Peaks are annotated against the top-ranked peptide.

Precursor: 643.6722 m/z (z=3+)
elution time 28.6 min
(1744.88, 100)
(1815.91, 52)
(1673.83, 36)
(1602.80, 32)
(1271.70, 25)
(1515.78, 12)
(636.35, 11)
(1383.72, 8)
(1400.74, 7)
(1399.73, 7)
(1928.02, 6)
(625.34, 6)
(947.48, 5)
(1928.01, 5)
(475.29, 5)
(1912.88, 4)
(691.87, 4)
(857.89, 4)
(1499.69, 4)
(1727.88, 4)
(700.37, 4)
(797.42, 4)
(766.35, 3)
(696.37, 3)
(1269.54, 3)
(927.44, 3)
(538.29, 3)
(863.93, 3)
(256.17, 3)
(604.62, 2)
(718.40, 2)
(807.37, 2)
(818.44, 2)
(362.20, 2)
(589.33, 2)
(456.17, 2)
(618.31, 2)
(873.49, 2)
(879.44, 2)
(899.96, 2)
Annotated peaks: 256.17 (b3), 362.20 (y3), 475.29 (y4), 538.29 (y9 2+), 589.33 (y5), 636.35 (y11 2+), 691.87 (y12-H2O 2+), 700.37 (y6-NH3), 818.44 (y7), 863.93 (y16-H2O 2+), 899.96 (y17-NH3 2+), 947.48 (y8), 1271.70 (y11), 1383.72 (y12-NH3), 1400.74 (y12), 1515.78 (y13), 1602.80 (y14), 1673.83 (y15), 1744.88 (y16), 1815.91 (y17)
Likeliest peptide: LAAASDEPVKETQNLQSK [almost certain, 99%]
Mods: none
Formula: C81H137N23O31
Calculated monoisotopic mass: 1927.9851 Da
Error: +5.0 ppm
Bond coverage: 13 of 17
Neutral mass: 1927.995 Da
Residues whose order the peaks leave open: P8-V9, T12-Q13, Q16-K18

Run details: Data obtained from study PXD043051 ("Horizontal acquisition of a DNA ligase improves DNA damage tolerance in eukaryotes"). Sample source (organism): Adineta vaga. Conditions of this sample: material: whole animal soluble protein extract. Proteins were proteolysed with trypsin. Recorded on timsTOF Pro.